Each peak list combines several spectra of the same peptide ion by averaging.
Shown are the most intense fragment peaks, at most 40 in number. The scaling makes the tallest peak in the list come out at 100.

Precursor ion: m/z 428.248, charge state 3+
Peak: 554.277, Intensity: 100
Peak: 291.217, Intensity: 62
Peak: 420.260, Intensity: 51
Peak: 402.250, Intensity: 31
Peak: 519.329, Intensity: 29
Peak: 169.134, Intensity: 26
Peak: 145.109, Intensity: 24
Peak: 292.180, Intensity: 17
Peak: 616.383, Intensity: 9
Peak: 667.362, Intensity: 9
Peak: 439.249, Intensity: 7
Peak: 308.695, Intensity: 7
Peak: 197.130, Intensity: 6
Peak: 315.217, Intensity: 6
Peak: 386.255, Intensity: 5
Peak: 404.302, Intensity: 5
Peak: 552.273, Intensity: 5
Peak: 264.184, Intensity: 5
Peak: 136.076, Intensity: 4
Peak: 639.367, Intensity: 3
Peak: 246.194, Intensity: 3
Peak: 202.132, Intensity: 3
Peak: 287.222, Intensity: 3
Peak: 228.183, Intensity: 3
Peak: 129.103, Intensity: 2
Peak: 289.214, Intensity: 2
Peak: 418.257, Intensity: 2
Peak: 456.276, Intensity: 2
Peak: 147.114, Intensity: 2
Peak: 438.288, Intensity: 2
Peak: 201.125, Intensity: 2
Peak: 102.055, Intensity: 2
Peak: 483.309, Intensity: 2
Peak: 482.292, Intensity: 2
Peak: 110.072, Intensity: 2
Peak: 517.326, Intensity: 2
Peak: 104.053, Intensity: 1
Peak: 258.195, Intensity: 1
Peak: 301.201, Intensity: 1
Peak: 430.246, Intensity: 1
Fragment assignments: 102.055 immonium E; 145.109 whole tag; 169.134 internal PV-CO; 197.130 internal PV; 264.184 a1; 291.217 y1; 292.180 b1; 308.695 y4(2+); 402.250 y2-H2O; 420.260 y2; 439.249 b2; 519.329 y3; 554.277 b3; 616.383 y4; 639.367 a4; 667.362 b4
Top hit: (itraq4)-FFDIPVEK(itraq4) (prob. 99%)
Modified residues: an iTRAQ 4-plex tag on the N-terminus and an iTRAQ 4-plex tag on K8
Intensity explained: 86%
Bonds covered: 7 of 7
Residues the ladder does not order: none

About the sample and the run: Material from Plasmodium falciparum was analysed. Fragmentation was carried out by HCD.